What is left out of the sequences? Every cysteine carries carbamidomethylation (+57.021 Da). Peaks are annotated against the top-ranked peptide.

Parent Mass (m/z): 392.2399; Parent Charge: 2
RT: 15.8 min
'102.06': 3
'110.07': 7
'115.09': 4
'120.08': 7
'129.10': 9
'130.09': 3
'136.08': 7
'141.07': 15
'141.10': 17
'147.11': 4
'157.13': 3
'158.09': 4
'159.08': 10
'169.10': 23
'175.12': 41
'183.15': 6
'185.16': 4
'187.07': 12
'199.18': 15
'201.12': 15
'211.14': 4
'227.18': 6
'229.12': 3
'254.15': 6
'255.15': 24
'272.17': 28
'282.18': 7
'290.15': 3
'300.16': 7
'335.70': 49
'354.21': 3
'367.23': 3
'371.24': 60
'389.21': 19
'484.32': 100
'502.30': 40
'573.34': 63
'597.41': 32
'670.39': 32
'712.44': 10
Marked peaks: 175.12 -> y1, 290.15 -> y2, 389.21 -> y3, 502.30 -> y4, 573.34 -> y5, 670.39 -> y6, 335.70 -> y6 2+, 211.14 -> b2, 282.18 -> b3, 158.09 -> y1-NH3, 183.15 -> a2
Likeliest peptide: IPAIVDR
Estimated probability: 99%
Monoisotopic mass: 782.4650 Da
Precursor mass error: +0.3 ppm
Protein: Glutathione S-transferase, putative (VC_A0584, Q9KM05)
Protein positions: 52-58
Species: Vibrio cholerae
Residues the ladder does not order: none

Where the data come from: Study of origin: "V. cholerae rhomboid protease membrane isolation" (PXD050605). The origin of the sample is Vibrio cholerae O1 biovar El Tor str. N16961. The sample: strain: N16961; material: membrane fraction; fraction: gel band 10. Peptides were produced with trypsin as the protease. The experiment used Orbitrap Fusion Lumos as its mass spectrometer.